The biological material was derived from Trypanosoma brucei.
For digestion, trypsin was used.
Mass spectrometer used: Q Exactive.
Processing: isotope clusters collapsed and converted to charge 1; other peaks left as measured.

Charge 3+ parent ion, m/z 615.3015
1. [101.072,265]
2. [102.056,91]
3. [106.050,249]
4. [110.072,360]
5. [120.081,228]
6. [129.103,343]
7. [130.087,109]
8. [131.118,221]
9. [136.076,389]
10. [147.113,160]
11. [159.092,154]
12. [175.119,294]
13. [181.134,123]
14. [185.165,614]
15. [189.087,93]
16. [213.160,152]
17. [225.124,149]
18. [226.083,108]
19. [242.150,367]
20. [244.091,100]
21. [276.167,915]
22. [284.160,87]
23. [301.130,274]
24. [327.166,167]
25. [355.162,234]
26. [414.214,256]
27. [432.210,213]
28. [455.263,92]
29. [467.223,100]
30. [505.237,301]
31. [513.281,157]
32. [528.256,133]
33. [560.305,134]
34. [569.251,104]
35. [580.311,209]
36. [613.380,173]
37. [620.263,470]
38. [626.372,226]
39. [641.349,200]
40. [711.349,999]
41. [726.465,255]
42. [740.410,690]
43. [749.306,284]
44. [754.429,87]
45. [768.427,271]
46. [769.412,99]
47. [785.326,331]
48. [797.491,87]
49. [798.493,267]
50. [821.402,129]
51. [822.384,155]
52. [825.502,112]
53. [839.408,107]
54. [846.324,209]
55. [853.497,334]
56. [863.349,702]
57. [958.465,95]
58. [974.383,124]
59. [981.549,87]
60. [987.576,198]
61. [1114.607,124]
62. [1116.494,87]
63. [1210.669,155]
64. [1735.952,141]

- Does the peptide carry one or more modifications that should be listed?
  None to report.

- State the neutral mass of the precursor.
  The neutral mass is 1842.883 Da, from (m/z − 1.00728) × 3.

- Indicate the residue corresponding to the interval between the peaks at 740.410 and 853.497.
  Between the peaks lies a gap of 113.087, matching leucine or isoleucine (L/I), for which the residue mass is 113.084.

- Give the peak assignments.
  y1 175.119, y2 276.167, y4 505.237, y5 620.263, y6 749.306, y7 863.349, b2 213.160, b4 513.281, b5 626.372, b6 740.410, b7 853.497, b8 981.549, y7-17 846.324, y8-17 974.383, a2 185.165, a7 825.502, internal-LQ 242.150, internal-YH 301.130, internal-IYH 414.214, internal-YHLN 528.256, Q immonium 101.072, E immonium 102.056, H immonium 110.072, Y immonium 136.076

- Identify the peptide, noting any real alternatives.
  VIYHLNLQNEDNDTR
Confidence: 99%
Other possibilities: none